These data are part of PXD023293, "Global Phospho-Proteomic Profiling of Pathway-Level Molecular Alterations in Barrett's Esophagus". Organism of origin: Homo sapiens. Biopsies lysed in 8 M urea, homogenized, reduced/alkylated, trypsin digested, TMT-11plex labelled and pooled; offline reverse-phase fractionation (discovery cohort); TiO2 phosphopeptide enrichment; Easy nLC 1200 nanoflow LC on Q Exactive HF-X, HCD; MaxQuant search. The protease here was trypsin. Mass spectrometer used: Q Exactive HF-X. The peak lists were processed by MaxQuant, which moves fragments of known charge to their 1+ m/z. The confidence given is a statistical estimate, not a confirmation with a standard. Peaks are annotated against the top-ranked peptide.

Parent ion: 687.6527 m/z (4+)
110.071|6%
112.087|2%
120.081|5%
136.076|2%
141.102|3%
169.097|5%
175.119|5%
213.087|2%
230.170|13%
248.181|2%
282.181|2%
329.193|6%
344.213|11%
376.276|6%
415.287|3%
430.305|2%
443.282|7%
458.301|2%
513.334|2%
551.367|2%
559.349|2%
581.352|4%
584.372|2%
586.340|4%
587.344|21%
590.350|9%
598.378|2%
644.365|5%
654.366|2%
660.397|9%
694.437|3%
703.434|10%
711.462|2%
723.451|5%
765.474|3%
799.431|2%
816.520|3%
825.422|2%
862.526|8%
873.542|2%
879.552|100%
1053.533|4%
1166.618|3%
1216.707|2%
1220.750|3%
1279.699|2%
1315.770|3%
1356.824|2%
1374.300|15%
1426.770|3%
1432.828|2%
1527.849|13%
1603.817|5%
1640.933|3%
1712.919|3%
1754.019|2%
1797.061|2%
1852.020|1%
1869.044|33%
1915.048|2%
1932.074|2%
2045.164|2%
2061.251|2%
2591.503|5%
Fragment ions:
m/z 175.119: y1 +R
m/z 329.193: y3 +PG
m/z 598.378: y5 +LR
m/z 711.462: y6 +I
m/z 879.552: y8 +PA
m/z 1220.750: y11 +IID
m/z 1432.828: y13 +PD
m/z 1932.074: y18
m/z 2045.164: y19 +I
m/z 344.213: b1 +[+229.1629]-N
m/z 443.282: b2 +V
m/z 590.350: b3 +F
m/z 703.434: b4 +I
m/z 816.520: b5 +I
m/z 873.542: b6 +G
m/z 1315.770: b10
m/z 1527.849: b12 +PD
m/z 1640.933: b13 +I
m/z 1754.019: b14 +I
m/z 1869.044: b15 +D
m/z 581.352: y5-NH3
m/z 694.437: y6-NH3
m/z 765.474: y7-NH3
m/z 862.526: y8-NH3
m/z 1915.048: y18-NH3
m/z 1852.020: b15-NH3
m/z 415.287: a2
m/z 1374.300: precursor^2
m/z 141.102: int PA-CO
m/z 169.097: int PA
m/z 213.087: int PD
m/z 282.181: int PAI
m/z 551.367: int PAILR
m/z 112.087: immonium R-NH3
m/z 120.081: immonium F
m/z 230.170: whole tag
Putative peptide: [+229.1629]-NVFIIGATNRPDIIDPAILRPGR (very strong, 99%)
Modified residues: a TMT 6/10/11-plex tag on the N-terminus | Chemical formula: C121[13C]4H208N35[15N]O33 | Error: +0.3 ppm | Backbone bonds with an ion: 15 of 22 | Protein: Transitional endoplasmic reticulum ATPase (VCP, P55072) | Protein positions: 616-638 | Protein's organism: Homo sapiens | Stretches of unproven order: A7-R10, P11-D12, P16-A17, L19-R20, P21-G22